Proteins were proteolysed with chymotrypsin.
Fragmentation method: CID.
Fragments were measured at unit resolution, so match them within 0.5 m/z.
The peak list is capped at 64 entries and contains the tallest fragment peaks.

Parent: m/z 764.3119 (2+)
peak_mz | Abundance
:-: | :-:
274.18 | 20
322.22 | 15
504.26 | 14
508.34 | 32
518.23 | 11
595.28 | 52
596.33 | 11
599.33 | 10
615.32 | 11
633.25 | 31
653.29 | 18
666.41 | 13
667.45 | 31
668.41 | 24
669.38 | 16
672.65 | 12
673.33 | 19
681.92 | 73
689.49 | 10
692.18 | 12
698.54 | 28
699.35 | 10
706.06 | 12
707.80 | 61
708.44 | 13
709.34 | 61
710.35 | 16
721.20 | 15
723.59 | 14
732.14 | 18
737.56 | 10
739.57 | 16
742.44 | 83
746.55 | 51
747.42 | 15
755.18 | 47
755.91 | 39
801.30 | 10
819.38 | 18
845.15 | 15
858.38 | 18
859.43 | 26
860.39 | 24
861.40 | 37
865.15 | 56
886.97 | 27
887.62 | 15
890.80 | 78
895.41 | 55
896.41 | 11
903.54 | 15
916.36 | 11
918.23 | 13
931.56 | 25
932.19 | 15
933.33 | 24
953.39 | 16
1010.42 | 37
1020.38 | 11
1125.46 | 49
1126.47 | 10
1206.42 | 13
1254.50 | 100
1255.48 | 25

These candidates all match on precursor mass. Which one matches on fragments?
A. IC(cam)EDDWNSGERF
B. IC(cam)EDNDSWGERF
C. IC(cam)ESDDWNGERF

A
Matching b and y ions: 17 for A, 13 for B and 9 for C.

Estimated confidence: confident, 99%
Fragment matches: {"322.22": "y2", "508.34": "y4", "595.28": "y5", "709.34": "y6", "895.41": "y7", "1010.42": "y8", "1125.46": "y9", "1254.50": "y10", "707.80": "y11++", "274.18": "b2", "518.23": "b4", "633.25": "b5", "819.38": "b6", "933.33": "b7", "1020.38": "b8", "1206.42": "b10", "681.92": "b11++", "801.30": "b6-H2O", "916.36": "b7-NH3", "755.18": "p-H2O++", "596.33": "y5 isotope", "710.35": "y6 isotope", "896.41": "y7 isotope", "1126.47": "y9 isotope", "1255.48": "y10 isotope"}